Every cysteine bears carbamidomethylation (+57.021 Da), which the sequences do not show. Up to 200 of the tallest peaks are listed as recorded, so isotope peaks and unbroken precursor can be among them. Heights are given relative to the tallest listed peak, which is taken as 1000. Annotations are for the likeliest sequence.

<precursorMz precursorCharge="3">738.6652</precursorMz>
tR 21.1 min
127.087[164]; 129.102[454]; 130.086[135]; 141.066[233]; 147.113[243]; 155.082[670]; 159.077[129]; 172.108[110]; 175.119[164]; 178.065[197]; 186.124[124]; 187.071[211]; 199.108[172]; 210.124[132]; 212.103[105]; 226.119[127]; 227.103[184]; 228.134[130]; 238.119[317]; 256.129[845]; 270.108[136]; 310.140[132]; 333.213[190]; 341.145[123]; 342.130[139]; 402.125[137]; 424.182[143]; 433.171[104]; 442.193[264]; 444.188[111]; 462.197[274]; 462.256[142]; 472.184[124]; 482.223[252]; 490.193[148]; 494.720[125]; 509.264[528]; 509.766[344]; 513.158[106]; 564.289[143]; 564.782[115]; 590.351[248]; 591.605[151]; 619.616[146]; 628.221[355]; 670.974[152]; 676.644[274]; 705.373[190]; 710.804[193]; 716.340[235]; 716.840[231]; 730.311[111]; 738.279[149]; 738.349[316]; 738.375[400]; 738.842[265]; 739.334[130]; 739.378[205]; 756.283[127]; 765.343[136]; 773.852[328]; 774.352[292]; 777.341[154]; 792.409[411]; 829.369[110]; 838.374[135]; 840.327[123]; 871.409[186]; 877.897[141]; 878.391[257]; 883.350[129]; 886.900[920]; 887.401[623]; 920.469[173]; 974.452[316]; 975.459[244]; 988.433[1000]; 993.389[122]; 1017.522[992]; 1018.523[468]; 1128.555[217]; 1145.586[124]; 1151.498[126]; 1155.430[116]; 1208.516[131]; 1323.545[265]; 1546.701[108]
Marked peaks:
- 127.087: int. PG-28
- 129.102: y1-18
- 130.086: y1-17
- 147.113: y1
- 155.082: int. PG
- 159.077: a2
- 187.071: b2
- 199.108: int. TP
- 226.119: int. QP
- 227.103: int. PE
- 256.129: a3
- 270.108: int. DPG
- 333.213: y3
- 341.145: b4
- 342.130: int. PEN[Deamidated]
- 402.125: int. N[Deamidated]GND
- 424.182: b5-18
- 442.193: b5
- 462.256: y4
- 482.223: int. PGTPE
- 509.264: y9(2+)
- 509.766: y9(2+)+i
- 564.289: y10-18(2+)
- 564.782: y10-17(2+)
- 590.351: y5
- 628.221: int. PEN[Deamidated]GND
- 676.644: y19(3+)
- 705.373: y6
- 716.340: y13(2+)
- 716.840: y13(2+)+i
- 765.343: y14-17(2+)
- 773.852: y14(2+)
- 774.352: y14(2+)+i
- 792.409: y7
- 829.369: y15-18(2+)
- 838.374: y15(2+)
- 877.897: y16-18(2+)
- 878.391: y16-17(2+)
- 886.900: y16(2+)
- 887.401: y16(2+)+i
- 920.469: y8
- 1017.522: y9
- 1018.523: y9+i
- 1128.555: y10-17
- 1145.586: y10
- 1546.701: y14
Leading candidate: ADPGTPEN[Deamidated]GNDQPQSDKESVK
Confidence: firm, 98%
Mods: deamidation on N8; Calculated mass: 2212.9720 Da; Bonds covered: 15 of 20; From protein: Endomucin (EMCN, Q9ULC0); Measured neutral mass: 2212.974 Da; Order taken from the database: A1-D2, P3-G4, G9-D11, S19-V20

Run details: Taxon: Homo sapiens. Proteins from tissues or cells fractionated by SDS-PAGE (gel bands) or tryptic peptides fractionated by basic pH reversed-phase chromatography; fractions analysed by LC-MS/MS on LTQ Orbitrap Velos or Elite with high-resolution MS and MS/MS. Conditions of this sample: clinical group: histologically normal; time: adult; material: pancreas; extract: basic reversed-phase peptide fractionation; method: basic reversed-phase fractionation, LTQ Orbitrap Elite; fraction: 08. The proteins had been digested by trypsin. Fragment ions were generated by HCD.